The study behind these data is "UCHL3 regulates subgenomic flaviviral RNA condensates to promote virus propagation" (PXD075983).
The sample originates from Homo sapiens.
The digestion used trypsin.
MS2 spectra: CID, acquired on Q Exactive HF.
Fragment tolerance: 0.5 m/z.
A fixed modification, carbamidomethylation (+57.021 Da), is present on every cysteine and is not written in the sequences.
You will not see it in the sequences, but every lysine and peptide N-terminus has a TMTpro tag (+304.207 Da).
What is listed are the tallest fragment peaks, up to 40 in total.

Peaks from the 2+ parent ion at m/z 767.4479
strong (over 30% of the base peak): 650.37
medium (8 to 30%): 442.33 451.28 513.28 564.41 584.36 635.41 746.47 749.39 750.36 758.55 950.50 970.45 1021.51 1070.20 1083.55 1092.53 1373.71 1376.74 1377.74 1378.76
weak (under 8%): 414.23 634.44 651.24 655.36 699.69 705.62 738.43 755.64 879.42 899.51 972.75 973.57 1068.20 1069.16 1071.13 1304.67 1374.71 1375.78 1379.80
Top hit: HAAADEALK
Probability correct: 0.99
Modifications: only the fixed ones
Formula: C55[13C]14H114N14[15N]4O20
Calculated mass: 1532.8808 Da
Error: +0.3 ppm
Matched intensity: 40%
Cleavages seen: 7 of 8
Protein match: NF-kappa-B-repressing factor (NKRF, O15226)
Location: 399-407
Species: Homo sapiens
Residues the ladder does not order: D5-E6
Peak identities: 1092.53 y8; 451.28 y1; 442.33 b1; 635.41 y3; 1021.51 y7; 1083.55 b8; 746.47 y4-H2O; 970.45 b7; 564.41 y2; 513.28 b2; 950.50 y6; 584.36 b3; 758.55 parent-H2O++; 899.51 b6; 879.42 y5; 655.36 b4; 414.23 a1